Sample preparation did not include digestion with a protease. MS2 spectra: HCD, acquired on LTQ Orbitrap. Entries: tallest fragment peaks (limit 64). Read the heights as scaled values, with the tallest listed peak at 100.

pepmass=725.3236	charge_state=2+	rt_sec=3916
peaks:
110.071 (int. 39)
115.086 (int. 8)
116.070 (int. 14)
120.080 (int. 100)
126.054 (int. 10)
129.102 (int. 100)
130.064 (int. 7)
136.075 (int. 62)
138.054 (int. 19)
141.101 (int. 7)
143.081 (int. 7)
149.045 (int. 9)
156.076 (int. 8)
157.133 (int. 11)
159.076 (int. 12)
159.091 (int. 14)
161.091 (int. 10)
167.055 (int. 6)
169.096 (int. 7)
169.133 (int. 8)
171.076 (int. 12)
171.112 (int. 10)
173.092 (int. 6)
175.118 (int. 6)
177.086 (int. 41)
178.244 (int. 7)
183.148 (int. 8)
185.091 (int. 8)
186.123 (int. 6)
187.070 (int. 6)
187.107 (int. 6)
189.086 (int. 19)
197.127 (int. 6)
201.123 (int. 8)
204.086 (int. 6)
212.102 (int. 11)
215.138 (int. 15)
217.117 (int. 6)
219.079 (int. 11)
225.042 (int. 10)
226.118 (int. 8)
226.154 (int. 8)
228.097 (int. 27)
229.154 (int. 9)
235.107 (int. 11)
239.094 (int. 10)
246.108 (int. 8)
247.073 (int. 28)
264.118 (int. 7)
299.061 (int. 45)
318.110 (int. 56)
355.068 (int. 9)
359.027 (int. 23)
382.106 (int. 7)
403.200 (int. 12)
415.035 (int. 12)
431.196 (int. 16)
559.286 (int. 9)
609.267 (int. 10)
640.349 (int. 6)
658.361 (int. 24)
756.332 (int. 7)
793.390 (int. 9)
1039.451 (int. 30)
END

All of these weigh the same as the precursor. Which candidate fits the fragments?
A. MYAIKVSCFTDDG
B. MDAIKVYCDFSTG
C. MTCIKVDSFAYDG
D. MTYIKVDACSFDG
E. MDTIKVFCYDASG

MDAIKVYCDFSTG, choice B. The counts of b and y ions that match are 0 for A, 8 for B, 1 for C, 1 for D and 1 for E.

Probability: 0.99
Identified fragments: 177.086 y(2), 264.118 y(3), 247.073 b(2), 318.110 b(3), 431.196 b(4), 559.286 b(5), 658.361 b(6), 1039.451 b(9), 159.076 y(2)-18, 246.108 y(3)-18, 640.349 b(6)-18, 219.079 a(2), 403.200 a(4), 382.106 int YCD, 120.080 imm F, 136.075 imm Y